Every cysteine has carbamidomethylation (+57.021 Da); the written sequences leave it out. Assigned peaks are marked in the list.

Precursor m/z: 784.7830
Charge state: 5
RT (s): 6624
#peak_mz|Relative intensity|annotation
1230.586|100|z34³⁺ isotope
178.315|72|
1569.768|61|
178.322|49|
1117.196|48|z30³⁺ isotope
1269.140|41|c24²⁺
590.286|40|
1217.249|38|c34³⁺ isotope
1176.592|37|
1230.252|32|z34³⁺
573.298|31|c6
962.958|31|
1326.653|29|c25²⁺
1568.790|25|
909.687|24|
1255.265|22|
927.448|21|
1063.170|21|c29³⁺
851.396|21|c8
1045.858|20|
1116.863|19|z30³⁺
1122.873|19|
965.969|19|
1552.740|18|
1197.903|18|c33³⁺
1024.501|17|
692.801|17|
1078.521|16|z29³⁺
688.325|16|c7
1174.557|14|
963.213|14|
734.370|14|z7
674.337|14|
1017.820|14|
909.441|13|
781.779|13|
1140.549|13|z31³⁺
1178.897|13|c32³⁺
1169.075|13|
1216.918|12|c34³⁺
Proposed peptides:
1. SQAPTADYAQVHDLQGAWVTPGLIDCHTHTVFGGNR (0.90)
PTMs: only the fixed ones
Calculated monoisotopic mass: 3918.8496 Da
Mass error: +7.4 ppm
Share of listed intensity explained: 45%
Backbone bonds with an ion: 11 of 35
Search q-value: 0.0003
Residues whose order the peaks leave open: S1-Q2, A3-T5, A9-I24, C26-H29, T30-F32, N35-R36

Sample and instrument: Conditions of this sample: organism: Homo sapiens; method: Orbitrap Fusion Lumos, trypsin digest, EThcD. Cleavage enzyme: trypsin. Fragmented using EThcD.